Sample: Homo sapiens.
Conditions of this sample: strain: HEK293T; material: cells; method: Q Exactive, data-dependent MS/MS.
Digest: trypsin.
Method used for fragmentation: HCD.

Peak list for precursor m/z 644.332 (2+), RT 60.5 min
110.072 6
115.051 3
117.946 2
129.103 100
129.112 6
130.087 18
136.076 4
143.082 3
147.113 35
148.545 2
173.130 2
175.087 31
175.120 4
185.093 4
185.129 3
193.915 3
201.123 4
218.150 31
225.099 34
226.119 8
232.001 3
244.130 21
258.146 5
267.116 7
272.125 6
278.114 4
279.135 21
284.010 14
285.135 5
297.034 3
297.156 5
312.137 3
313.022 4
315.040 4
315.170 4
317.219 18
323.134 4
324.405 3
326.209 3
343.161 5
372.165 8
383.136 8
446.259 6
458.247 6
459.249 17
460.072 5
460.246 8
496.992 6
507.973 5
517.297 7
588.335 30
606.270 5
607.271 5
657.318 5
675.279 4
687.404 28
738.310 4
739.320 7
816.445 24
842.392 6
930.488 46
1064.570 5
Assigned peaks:
  147.11 y1
  218.15 y2
  317.22 y3
  446.26 y4
  517.30 y5
  588.34 y6
  687.40 y7
  816.45 y8
  930.49 y9
  115.05 b1
  842.39 b8
  129.10 y1-H2O
  130.09 y1-NH3
  201.12 y2-NH3
  272.13 int. AAE
  343.16 int. NEV
Best candidate: [Carbamyl]-ADKNEVAAEVAK - secure, 99%
Chemical formula: C53H90N16O21; Matched intensity: 53%; Bond coverage: 10 of 11; Protein's organism: Homo sapiens; Neutral mass: 1286.649 Da; Order not shown by the fragments: D2-K3